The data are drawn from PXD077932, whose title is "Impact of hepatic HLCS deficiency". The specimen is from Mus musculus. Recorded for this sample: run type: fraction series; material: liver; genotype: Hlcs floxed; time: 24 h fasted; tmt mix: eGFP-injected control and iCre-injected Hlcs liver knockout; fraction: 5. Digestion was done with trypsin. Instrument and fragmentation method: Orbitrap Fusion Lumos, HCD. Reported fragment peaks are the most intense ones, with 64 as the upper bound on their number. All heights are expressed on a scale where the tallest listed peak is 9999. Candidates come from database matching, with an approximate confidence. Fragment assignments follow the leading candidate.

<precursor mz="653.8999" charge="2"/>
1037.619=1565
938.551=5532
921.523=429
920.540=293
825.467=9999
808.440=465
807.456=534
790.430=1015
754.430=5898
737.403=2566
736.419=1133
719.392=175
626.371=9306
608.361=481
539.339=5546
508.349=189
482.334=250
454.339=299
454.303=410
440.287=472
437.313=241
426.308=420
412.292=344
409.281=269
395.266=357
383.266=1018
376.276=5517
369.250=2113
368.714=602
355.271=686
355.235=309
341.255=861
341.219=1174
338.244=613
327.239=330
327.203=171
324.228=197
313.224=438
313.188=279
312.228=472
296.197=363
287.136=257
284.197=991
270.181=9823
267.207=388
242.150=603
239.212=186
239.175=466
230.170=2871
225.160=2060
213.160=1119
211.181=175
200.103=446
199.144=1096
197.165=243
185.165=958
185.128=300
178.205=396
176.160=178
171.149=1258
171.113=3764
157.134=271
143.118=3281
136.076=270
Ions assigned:
ion	m/z
imm. Y	136.08
a2+	143.12
int(LA-CO)	157.13
b2+	171.11
int(VV-CO)	171.15
int(LA)	185.13
int(IV-CO)	185.17
int(VV)	199.14
int(AQ)	200.10
int(IV)	213.16
cleaved tag	230.17
b3+	270.18
int(VLA)	284.20
int(AQS)	287.14
int(IVV)	312.23
int(LAQ)	313.19
a4+	341.26
b4+	369.25
y1+	376.28
int(VVLA)	383.27
a5+	454.34
b5+	482.33
y2+	539.34
y3-H2O+	608.36
y3+	626.37
y4-H2O+	736.42
y4-NH3+	737.40
y4+	754.43
y5-H2O+	807.46
y5-NH3+	808.44
y5+	825.47
y6-H2O+	920.54
y6-NH3+	921.52
y6+	938.55
y7+	1037.62
Peptide call: GIVVLAQSYK[TMT6plex]
ID confidence: 99%
Alternatives: none in contention
Mods: a TMT 6/10/11-plex tag on K10; Formula: C58[13C]4H104N13[15N]O16; Theoretical neutral mass: 1305.7859 Da; Share of listed intensity explained: 86%; Bond coverage: 8 of 9; Source protein: Aldo-keto reductase family 1, member C19 (Akr1c19, G3X9Y6); Location: 264-273; Protein's organism: Mus musculus; Order not fixed by the main ion series: G1-I2